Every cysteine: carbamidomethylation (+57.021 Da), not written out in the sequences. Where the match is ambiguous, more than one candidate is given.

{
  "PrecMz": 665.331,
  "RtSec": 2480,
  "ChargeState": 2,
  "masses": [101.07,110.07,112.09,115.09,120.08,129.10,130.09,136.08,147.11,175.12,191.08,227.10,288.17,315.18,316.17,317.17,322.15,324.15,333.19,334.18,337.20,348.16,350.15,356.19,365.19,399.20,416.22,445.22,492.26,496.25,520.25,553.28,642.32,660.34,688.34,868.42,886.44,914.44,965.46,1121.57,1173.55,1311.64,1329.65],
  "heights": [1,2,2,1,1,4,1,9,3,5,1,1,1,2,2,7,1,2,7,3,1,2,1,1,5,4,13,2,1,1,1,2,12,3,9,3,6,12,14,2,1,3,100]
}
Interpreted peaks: y1 +R = 175.12, y4 +PSG = 416.22, y6 +PE = 642.32, y8 +PE = 868.42, y9 +P = 965.46, y10 +R = 1121.57, b3 +[Gln->pyro-Glu]-QPR = 365.19, b6 +PPE = 688.34, b8 +PE = 914.44, y4-NH3 = 399.20, b2-H2O = 191.08, b3-NH3 = 348.16, b4-NH3 = 445.22, a3 = 337.20, a6 = 660.34, a8 = 886.44, p = 1329.65, int PPE = 324.15, Imm-Q = 101.07, Imm-R-NH3 = 112.09
Proposed sequence: [Gln->pyro-Glu]-QPRPPEPEPSGR - firm, 99%
Chemical formula: C57H88N18O19 | Explained intensity: 77% | Organism: Schistosoma mansoni | Order not fixed by the main ion series: Q1-P2, P5-E6, P7-E8, P9-G11

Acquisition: Biological source: Schistosoma mansoni. Enzymatic digestion was performed using trypsin.